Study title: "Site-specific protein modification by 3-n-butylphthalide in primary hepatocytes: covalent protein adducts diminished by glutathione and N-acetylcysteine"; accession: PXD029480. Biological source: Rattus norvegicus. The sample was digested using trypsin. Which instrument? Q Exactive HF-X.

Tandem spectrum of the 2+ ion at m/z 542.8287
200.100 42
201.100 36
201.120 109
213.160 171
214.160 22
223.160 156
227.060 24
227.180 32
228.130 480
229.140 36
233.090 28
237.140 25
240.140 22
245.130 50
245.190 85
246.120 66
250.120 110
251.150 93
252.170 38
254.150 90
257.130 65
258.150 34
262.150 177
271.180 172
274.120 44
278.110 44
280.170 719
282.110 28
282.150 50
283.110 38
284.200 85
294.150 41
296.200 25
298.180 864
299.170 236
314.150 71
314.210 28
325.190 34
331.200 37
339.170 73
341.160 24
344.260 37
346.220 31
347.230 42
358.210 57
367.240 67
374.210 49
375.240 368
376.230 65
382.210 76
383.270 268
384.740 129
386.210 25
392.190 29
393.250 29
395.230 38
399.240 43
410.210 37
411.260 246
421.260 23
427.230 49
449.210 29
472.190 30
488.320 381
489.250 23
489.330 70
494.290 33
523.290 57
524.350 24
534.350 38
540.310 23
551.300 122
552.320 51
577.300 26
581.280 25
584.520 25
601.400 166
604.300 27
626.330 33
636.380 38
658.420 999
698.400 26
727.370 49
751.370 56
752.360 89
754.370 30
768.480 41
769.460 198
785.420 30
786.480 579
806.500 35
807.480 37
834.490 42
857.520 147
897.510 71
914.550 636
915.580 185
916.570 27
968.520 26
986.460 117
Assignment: GLGAQGLILSR
Conf.: very high
Calculated mass: 1083.6400 Da | Bond coverage: 8 of 10 | Measured neutral mass: 1083.643 Da | Specificity: one end was not made by the enzyme
Fragment annotation:
* 228.130 = b3
* 262.150 = y2
* 299.170 = b4
* 358.210 = y3-17
* 375.240 = y3
* 384.740 = y7-18^2
* 410.210 = b5-17
* 427.230 = b5
* 488.320 = y4
* 601.400 = y5
* 658.420 = y6
* 768.480 = y7-18
* 769.460 = y7-17
* 786.480 = y7
* 857.520 = y8
* 897.510 = y9-17
* 914.550 = y9